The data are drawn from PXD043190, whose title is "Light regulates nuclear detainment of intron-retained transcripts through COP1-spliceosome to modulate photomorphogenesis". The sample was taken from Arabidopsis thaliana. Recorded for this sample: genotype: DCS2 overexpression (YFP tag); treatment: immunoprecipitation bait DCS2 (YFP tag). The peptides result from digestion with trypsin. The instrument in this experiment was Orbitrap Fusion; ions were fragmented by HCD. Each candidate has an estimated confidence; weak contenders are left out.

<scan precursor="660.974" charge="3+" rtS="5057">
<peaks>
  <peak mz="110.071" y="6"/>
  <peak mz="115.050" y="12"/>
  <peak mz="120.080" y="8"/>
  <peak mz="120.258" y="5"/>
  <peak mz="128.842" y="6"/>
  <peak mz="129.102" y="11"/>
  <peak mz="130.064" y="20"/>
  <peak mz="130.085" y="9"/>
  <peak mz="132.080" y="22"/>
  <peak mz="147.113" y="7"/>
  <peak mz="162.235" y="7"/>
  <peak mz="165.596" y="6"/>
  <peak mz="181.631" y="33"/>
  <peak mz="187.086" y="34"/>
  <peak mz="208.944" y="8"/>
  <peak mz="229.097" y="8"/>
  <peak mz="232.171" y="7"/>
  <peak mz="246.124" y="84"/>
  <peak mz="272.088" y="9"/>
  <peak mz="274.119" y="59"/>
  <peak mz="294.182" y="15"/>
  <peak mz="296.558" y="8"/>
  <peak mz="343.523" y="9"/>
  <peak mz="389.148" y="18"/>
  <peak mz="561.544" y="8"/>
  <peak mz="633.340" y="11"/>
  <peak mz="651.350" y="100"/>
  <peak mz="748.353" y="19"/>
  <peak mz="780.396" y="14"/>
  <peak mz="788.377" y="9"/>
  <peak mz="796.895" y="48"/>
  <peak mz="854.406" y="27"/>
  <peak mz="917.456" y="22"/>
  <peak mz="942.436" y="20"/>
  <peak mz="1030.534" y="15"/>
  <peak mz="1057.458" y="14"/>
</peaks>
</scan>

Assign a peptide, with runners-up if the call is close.
SWDPNSTYIHEPPYFK (confidence 99%)

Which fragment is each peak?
{"y1": 147.11, "y2": 294.18, "y5": 651.35, "y6": 780.40, "y7": 917.46, "y8": 1030.53, "y12^2": 748.35, "y13^2": 796.90, "y14^2": 854.41, "b2": 274.12, "b3": 389.15, "y1-H2O": 129.10, "y1-NH3": 130.09, "y13-NH3^2": 788.38, "a2": 246.12, "imm. H": 110.07, "imm. F": 120.08}

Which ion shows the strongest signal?
m/z 651.350 is due to y5, that is, the last 5 residues (PPYFK), charge 1+.